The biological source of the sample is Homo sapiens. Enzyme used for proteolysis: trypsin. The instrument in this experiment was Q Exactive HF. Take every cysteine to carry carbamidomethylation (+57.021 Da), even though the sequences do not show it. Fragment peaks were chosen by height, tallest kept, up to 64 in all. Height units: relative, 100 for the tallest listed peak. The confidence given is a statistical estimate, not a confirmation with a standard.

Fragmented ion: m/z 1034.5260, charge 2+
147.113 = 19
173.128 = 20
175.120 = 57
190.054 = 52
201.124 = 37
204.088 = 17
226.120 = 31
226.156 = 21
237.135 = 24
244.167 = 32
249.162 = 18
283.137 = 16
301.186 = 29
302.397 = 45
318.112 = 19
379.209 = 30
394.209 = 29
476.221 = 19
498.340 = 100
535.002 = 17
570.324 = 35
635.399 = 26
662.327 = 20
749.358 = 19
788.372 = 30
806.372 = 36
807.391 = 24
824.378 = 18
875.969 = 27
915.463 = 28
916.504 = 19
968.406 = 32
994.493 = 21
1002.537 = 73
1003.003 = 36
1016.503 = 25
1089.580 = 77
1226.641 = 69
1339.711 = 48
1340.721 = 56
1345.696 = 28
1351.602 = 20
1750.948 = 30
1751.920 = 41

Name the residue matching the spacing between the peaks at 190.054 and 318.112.
Subtraction gives 128.058, which matches the residue mass of glutamine (Q) (128.059).

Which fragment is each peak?
175.120,y1
498.340,y4
635.399,y5
1002.537,y8
1089.580,y9
1226.641,y10
1339.711,y11
1750.948,y15
875.969,y15++
190.054,b1
318.112,b2
915.463,b8-CH4SO
1340.721,y11 isotope

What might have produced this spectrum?
#1 [+42.0106]-M[+15.9949]QPQSVLHSGYFHPLLR, 99%

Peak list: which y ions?
y1, y4, y5, y8, y9, y10, y11 and y15.

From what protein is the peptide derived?
Delta-aminolevulinic acid dehydratase (ALAD, P13716), residues 1 to 17.